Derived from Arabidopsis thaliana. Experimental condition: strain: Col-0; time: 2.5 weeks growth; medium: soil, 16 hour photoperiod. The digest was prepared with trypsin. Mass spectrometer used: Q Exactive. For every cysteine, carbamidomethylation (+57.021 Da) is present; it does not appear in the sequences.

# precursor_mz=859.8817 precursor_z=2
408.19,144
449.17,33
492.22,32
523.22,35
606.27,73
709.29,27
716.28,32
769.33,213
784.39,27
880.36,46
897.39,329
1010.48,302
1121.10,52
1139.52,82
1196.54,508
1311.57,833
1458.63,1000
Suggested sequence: M[Oxidation]LFDGEIQYNMDAR
Conf.: near certain
Alternatives: none in contention
Chemical formula: C73H111N19O25S2; Precursor error: +2.8 ppm; Explained intensity: 97%; Backbone bonds with an ion: 9 of 13; Measured neutral mass: 1717.749 Da
Assigned peaks:
492.22,y4
606.27,y5
769.33,y6
897.39,y7
1010.48,y8
1139.52,y9
1196.54,y10
1311.57,y11
1458.63,y12
408.19,b3
523.22,b4
709.29,b6
880.36,y7-NH3
449.17,int. FDGE